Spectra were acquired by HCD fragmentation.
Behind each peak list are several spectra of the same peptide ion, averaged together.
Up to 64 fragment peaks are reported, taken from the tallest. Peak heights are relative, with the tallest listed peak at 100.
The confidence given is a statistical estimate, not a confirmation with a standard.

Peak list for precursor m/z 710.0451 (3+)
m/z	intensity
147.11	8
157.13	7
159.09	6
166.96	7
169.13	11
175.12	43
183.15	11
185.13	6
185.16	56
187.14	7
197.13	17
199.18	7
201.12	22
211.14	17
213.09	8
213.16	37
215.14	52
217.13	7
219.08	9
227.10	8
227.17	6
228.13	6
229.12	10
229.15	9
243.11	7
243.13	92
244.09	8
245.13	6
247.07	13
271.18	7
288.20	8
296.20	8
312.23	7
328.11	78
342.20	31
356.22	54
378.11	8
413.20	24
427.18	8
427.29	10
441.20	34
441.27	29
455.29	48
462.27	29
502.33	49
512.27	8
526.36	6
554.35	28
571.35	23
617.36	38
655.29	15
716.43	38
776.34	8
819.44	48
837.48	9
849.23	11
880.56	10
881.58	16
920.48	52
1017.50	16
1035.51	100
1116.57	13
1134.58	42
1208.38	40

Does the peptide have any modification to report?
None.

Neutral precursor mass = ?
By the relation M = (m/z − 1.00728) × 3, M is 2127.113 Da.

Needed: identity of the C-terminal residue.
Arginine, R.

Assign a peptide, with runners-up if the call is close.
IEIVVPDDIVDTCVDTIIR (0.99)

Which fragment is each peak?
1035.51: y9
243.13: b2
328.11: PDD internal
185.16: IV-CO internal
356.22: b3
920.48: y8
215.14: a2
502.33: y4
819.44: y7
455.29: b4
175.12: y1
1134.58: y10
617.36: y5
716.43: y6
213.16: IV internal
441.20: PDDI internal
342.20: EIV internal
441.27: EIVV internal
554.35: b5
201.12: DI-CO internal
197.13: VP internal
1017.50: y9-H2O
655.29: PDDIVD internal
1116.57: y10-H2O
169.13: VP-CO internal
229.12: DI internal
427.29: a4
288.20: y2
296.20: VVP internal
427.18: VPDD internal
213.09: PD internal
271.18: y2-NH3
312.23: IVV internal
199.18: II-CO internal
526.36: a5
227.17: II internal